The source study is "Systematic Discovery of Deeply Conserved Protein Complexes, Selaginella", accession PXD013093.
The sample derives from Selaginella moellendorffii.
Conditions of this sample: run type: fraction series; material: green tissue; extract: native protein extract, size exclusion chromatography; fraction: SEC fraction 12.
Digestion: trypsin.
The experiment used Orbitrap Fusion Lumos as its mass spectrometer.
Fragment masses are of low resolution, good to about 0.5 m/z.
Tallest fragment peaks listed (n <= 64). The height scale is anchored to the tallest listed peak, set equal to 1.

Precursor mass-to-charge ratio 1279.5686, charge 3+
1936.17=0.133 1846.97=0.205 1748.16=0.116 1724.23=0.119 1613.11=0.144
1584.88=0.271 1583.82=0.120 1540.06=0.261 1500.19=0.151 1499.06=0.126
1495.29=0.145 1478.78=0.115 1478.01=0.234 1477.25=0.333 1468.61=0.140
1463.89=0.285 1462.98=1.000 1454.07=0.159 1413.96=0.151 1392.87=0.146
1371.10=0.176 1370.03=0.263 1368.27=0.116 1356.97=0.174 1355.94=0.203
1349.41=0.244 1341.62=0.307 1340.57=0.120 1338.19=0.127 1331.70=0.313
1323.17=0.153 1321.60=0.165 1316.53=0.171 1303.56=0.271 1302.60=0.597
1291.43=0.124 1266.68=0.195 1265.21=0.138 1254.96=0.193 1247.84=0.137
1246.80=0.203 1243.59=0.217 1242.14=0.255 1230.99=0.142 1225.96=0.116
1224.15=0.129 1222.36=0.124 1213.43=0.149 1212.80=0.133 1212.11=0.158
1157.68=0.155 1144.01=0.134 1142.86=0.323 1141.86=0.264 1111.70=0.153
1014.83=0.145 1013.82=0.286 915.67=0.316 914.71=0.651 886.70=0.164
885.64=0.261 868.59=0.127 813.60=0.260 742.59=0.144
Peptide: EVDPTTNQPEDEGYDDEYQLEDLQVTAADYFVK, 0.90
Molecular formula: C167H242N38O66
Precursor error: +2.4 ppm
Intensity explained: 28%
Measured neutral mass: 3835.684 Da
What each peak is:
- 914.71: y8
- 915.67: y8+i
- 1013.82: y9
- 1141.86: y10
- 1370.03: y12
- 885.64: b8
- 813.60: y7
- 1254.96: y11
- 1371.10: y12+i
- 886.70: b8+i
- 1111.70: b10
- 1213.43: y20(2+)
- 1014.83: y9+i
- 742.59: y6
- 868.59: b8-NH3
- 1499.06: y13
- 1225.96: b21-H2O(2+)